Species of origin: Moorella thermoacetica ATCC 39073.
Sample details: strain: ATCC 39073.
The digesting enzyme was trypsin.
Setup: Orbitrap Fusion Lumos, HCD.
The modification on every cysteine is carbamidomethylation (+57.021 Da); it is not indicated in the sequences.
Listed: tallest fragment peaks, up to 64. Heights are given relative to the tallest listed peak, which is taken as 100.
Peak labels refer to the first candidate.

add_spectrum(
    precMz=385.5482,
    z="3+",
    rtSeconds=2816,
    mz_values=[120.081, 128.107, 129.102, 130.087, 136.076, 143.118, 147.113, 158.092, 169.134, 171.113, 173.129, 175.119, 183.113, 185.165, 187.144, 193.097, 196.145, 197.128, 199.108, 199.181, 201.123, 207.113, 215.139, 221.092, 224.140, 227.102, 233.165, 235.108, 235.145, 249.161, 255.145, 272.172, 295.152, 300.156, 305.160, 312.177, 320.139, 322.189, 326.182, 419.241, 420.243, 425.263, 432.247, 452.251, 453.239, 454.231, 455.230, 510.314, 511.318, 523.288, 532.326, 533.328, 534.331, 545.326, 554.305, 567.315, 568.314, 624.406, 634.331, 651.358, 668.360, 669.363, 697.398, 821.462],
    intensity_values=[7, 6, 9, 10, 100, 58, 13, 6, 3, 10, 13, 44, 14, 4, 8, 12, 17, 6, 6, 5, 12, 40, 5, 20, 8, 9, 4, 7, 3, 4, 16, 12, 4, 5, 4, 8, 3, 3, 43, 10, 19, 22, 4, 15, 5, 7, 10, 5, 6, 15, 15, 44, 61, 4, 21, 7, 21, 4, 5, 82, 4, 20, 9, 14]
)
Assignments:
imm(Y) 136.076
a2 143.118
y1-NH3 158.092
b2 171.113
y1 175.119
int. YG-CO 193.097
int. PE-CO 199.108
int. YG 221.092
int. PE 227.102
y2-NH3 295.152
y2 312.177
y5^2 326.182
y3 425.263
y4 554.305
y5-NH3 634.331
y5 651.358
y7 821.462
Likeliest peptide: AVYGLPEIHR, 0.99
Modified residues: none
Chemical formula: C53H83N15O14
Calculated monoisotopic mass: 1153.6244 Da
Backbone bonds with an ion: 7 of 9
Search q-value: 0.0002
Neutral mass: 1153.623 Da